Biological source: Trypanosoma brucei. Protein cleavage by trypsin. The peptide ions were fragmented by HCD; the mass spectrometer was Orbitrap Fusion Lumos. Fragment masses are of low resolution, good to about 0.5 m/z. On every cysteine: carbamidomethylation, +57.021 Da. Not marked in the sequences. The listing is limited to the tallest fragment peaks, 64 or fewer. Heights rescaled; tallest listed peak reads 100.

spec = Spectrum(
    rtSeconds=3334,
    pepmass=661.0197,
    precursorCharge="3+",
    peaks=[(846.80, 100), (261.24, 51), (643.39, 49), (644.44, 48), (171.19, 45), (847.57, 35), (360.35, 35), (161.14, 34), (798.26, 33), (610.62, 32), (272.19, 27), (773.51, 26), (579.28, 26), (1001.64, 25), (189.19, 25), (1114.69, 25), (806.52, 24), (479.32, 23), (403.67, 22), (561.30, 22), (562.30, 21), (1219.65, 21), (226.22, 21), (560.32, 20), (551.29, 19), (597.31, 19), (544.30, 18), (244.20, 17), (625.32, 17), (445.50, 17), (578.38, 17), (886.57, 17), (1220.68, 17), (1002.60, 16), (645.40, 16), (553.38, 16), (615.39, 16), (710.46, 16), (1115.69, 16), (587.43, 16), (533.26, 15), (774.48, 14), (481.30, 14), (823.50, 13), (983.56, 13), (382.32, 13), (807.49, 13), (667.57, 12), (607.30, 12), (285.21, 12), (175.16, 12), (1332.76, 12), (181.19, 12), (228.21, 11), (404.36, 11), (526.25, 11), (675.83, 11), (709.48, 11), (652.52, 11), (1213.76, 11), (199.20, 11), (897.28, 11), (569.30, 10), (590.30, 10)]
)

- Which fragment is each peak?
  261.24: y2; 360.35: y3; 587.43: y5; 644.44: y6; 773.51: y7; 886.57: y8; 1001.64: y9; 1114.69: y10; 1213.76: y11; 607.30: y11++; 675.83: y12++; 798.26: y14++; 846.80: y15++; 897.28: y16++; 189.19: b2; 244.20: y2-NH3; 983.56: y9-H2O; 171.19: b2-H2O; 272.19: b3-H2O; 161.14: a2; 645.40: y6 isotope; 774.48: y7 isotope; 1002.60: y9 isotope; 1115.69: y10 isotope

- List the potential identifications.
  TSTPPFHVLDLEGNIVNK
Match probability: 99%
Next best: none close

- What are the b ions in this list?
  b2.

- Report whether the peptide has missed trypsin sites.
  Zero.